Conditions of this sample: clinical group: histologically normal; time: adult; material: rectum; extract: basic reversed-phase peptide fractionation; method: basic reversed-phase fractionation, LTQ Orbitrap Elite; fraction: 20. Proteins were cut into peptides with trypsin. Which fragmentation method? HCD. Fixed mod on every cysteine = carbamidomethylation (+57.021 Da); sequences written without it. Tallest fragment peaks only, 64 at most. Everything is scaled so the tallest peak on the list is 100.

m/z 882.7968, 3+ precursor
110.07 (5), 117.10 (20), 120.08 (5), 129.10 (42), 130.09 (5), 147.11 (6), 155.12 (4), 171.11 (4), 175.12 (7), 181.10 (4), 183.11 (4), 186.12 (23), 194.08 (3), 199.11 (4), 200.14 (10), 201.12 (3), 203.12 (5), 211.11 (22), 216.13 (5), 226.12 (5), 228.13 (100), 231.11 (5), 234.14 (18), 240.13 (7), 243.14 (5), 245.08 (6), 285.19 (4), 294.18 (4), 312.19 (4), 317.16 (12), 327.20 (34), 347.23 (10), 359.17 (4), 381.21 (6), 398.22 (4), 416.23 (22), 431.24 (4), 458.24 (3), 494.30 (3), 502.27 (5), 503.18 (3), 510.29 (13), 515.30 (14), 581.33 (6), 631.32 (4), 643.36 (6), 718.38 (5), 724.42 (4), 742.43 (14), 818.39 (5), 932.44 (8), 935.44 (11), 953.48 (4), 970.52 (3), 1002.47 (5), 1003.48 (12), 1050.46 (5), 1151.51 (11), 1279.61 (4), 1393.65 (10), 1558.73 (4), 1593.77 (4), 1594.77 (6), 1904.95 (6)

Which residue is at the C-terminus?
Lysine (K).

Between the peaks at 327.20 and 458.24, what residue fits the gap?
With a residue mass of 131.04, methionine (M) matches the gap of 131.04.

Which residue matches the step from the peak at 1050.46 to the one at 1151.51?
Observed 101.05, residue mass 101.05, matched to threonine (T).

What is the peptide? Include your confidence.
VQVMGKVPTISINKTDGCHAYLSK
Est. probability: 99%

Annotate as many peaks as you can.
110.07 is Imm-H, 129.10 is y1-H2O, 130.09 is y1-NH3, 147.11 is y1, 171.11 is internal-PT-CO, 181.10 is internal-PT-H2O, 183.11 is internal-IS-H2O, 186.12 is internal-GK, 199.11 is internal-PT, 200.14 is a2, 201.12 is internal-IS, 203.12 is internal-VM-CO, 211.11 is b2-NH3, 216.13 is y2-H2O, 228.13 is b2, 231.11 is internal-VM, 234.14 is y2, 243.14 is internal-NK, 285.19 is internal-GKV, 294.18 is internal-PTI-H2O, 312.19 is internal-PTI, 317.16 is internal-MGK, 327.20 is b3, 347.23 is y3, 359.17 is internal-QVM, 416.23 is internal-VMGK, 458.24 is b4, 510.29 is y4, 581.33 is y5, 643.36 is b6, 718.38 is y6, 724.42 is b7-H2O, 742.43 is b7, 935.44 is y8, 1050.46 is y9, 1151.51 is y10, 1279.61 is y11, 1393.65 is y12, 1593.77 is y14, 1594.77 is y14 M+1, 1904.95 is y17

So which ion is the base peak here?
m/z 228.13 is identified as b2, representing the first 2 residues (VQ), charge 1+.

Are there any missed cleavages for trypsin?
The number of missed sites is 2: after K6 and K14.